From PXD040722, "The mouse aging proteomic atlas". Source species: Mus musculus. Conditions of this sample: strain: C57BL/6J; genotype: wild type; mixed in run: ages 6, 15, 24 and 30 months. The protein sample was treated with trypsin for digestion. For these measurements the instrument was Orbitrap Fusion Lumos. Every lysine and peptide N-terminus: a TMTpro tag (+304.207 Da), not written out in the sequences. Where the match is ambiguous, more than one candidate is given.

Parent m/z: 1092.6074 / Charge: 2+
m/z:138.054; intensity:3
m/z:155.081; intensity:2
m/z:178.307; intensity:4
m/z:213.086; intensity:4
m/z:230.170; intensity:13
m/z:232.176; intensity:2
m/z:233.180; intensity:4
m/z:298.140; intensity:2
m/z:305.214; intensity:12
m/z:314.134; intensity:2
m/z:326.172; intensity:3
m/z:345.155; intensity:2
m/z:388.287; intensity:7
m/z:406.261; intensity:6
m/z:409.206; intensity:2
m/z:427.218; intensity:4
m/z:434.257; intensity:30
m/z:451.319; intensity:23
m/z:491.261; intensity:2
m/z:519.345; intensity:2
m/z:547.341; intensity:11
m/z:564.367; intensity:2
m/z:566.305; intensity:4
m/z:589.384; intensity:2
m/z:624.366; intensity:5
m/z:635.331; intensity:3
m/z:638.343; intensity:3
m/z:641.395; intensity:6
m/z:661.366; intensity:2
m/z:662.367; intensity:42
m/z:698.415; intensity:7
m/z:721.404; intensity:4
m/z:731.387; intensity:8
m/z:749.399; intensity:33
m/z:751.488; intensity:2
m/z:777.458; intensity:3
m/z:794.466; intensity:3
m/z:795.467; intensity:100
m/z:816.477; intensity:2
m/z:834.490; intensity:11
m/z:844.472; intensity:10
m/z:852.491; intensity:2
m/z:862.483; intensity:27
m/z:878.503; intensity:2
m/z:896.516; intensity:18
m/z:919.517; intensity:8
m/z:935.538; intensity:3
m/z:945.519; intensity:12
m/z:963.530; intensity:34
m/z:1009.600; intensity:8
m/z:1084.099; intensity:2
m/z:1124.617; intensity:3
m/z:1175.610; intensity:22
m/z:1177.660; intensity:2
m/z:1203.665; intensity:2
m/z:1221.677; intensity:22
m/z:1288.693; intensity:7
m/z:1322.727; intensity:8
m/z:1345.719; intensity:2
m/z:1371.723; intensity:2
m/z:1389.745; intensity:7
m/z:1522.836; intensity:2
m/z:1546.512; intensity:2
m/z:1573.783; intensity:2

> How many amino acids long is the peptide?
It has 14 residues.

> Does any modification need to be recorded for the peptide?
Yes. Present: oxidation to kynurenine on W13.

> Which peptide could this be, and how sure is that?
{"ELDSITPDITPGW(kyn)K": 0.90}

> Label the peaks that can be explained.
451.32 y1 | 641.40 y2 | 698.42 y3 | 795.47 y4 | 896.52 y5 | 1009.60 y6 | 1124.62 y7 | 1221.68 y8 | 1322.73 y9 | 1522.84 y11 | 434.26 b1 | 547.34 b2 | 662.37 b3 | 749.40 b4 | 862.48 b5 | 963.53 b6 | 1175.61 b8 | 1288.69 b9 | 1389.75 b10 | 624.37 y2-NH3 | 777.46 y4-H2O | 878.50 y5-H2O | 1203.67 y8-H2O | 731.39 b4-H2O | 844.47 b5-H2O | 945.52 b6-H2O | 1371.72 b10-H2O | 406.26 a1 | 519.35 a2 | 721.40 a4 | 834.49 a5 | 935.54 a6 | 1084.10 p-NH3^2 | 155.08 internal-PG | 213.09 internal-PD | 314.13 internal-TPD | 326.17 internal-PDI | 345.16 internal-PGW(kyn) | 427.22 internal-ITPD | 305.21 intact tag

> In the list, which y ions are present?
y1, y2, y3, y4, y5, y6, y7, y8, y9 and y11.

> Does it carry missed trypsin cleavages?
Missed cleavages: none.

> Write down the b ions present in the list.
b1, b2, b3, b4, b5, b6, b8, b9 and b10.

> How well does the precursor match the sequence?
Taking 1092.6058 as the calculated m/z, the error equals +1.4 ppm.